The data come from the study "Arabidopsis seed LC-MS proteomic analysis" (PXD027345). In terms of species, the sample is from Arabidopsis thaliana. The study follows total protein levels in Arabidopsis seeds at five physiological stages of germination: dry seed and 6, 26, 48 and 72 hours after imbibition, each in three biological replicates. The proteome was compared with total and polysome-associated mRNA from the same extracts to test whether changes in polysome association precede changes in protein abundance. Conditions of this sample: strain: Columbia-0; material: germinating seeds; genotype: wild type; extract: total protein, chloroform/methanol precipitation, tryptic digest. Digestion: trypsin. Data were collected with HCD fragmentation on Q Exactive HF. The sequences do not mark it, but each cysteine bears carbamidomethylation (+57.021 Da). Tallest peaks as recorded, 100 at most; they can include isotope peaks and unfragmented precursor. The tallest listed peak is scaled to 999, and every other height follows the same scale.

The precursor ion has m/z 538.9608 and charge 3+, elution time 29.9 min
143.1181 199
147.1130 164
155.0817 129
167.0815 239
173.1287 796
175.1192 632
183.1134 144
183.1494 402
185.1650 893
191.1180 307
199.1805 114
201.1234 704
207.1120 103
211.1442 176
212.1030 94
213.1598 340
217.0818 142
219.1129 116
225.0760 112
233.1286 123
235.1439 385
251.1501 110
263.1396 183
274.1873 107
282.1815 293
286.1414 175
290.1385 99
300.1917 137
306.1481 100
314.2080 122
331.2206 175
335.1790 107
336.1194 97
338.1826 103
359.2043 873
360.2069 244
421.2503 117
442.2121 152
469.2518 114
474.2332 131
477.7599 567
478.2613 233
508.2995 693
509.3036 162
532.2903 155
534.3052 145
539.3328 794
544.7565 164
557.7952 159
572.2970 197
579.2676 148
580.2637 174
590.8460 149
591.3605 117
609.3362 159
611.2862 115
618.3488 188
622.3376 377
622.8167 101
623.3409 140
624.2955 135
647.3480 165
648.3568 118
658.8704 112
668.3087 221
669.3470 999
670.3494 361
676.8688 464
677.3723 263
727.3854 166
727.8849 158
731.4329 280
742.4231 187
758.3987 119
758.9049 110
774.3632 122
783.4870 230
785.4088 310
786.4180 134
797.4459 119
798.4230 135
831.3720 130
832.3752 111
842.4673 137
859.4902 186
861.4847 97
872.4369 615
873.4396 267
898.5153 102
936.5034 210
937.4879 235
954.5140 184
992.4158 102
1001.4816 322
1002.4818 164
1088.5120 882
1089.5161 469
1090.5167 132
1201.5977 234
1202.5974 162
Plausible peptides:
* VYGDIIPPNLSDRR [confident]
Mods: none | Calculated mass: 1613.8526 Da | Share of listed intensity explained: 16% | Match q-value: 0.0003 | Order not shown by the fragments: V1-Y2, G3-D4, P7-D12
Assigned peaks: y1 at 175.1192; a2 at 235.1439; b2 at 263.1396; y2 at 331.2206; y8-NH3++ at 469.2518; y8++ at 477.7599; y8++ 13C at 478.2613; y9++ at 534.3052; y10++ at 590.8460; y12++ at 676.8688; y12++ 13C at 677.3723; y8-H2O at 936.5034; y8-NH3 at 937.4879; y8 at 954.5140
Likely also present: IVSLLSESYNPHVR [z=3] - b2 at 213.1598; y2 at 274.1873; b3 at 300.1917; y4 at 508.2995; y6 at 785.4088; y7 at 872.4369; y8 at 1001.4816; y9 at 1088.5120; y10 at 1201.5977